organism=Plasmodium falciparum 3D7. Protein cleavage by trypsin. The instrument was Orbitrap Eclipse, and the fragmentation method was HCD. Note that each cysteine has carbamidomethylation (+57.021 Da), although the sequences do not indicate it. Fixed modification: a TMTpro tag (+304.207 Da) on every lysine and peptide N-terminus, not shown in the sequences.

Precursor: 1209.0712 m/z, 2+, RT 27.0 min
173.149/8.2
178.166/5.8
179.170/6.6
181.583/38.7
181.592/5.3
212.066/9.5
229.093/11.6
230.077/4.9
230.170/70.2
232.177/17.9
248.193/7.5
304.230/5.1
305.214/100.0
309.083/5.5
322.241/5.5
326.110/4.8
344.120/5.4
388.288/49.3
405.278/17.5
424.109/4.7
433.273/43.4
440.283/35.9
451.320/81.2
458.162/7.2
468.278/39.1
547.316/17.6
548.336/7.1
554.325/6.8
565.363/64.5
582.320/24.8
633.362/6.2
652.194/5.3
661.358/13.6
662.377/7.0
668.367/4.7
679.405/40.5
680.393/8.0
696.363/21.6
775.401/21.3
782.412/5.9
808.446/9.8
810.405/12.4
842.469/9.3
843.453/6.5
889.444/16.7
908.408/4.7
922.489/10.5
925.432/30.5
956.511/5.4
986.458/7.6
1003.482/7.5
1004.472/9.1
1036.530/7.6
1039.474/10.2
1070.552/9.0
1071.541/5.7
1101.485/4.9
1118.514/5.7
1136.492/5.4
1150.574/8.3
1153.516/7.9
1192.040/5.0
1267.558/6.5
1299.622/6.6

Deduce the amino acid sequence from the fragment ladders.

Precursor m/z = 1209.0712, charge = 2+, neutral mass = 2416.128 Da.

y ions read from the C-terminal end; the starting point is water plus a proton (19.018):
y1 451.320: +432.302 = K(+304.21)
y2 565.363: +114.043 = N
y3 679.405: +114.042 = N
y4 808.446: +129.041 = E
y5 922.489: +114.043 = N
y6 1036.530: +114.041 = N
y7 1150.574: +114.044 = N
Last y ion to whole peptide (MH+): 1266.56 = unidentified residues

b series from the N-terminal end, starting value H+ (1.007):
b1 468.278: +467.271 = Y with the terminal +304.21
b2 582.320: +114.042 = N
b3 696.363: +114.043 = N
b4 810.405: +114.042 = N
b5 925.432: +115.027 = D
b6 1039.474: +114.042 = N
b7 1153.516: +114.042 = N
b8 1267.558: +114.042 = N

The matching sequence is YNNNDNNNNNNENNK, which has a calculated mass of 2416.125 Da.

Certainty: 0.99
What each peak is: {"internal-NN": 229.093, "internal-ND": 230.077, "intact tag": 305.214, "internal-NND": 344.120, "a1": 440.283, "y1": 451.320, "internal-NNND": 458.162, "b1": 468.278, "y2-NH3": 548.336, "a2": 554.325, "y2": 565.363, "b2": 582.320, "y3-NH3": 662.377, "a3": 668.367, "y3": 679.405, "b3": 696.363, "a4": 782.412, "y4": 808.446, "b4": 810.405, "b5-NH3": 908.408, "y5": 922.489, "b5": 925.432, "y6": 1036.530, "b6": 1039.474, "b7-NH3": 1136.492, "y7": 1150.574, "b7": 1153.516, "b8": 1267.558}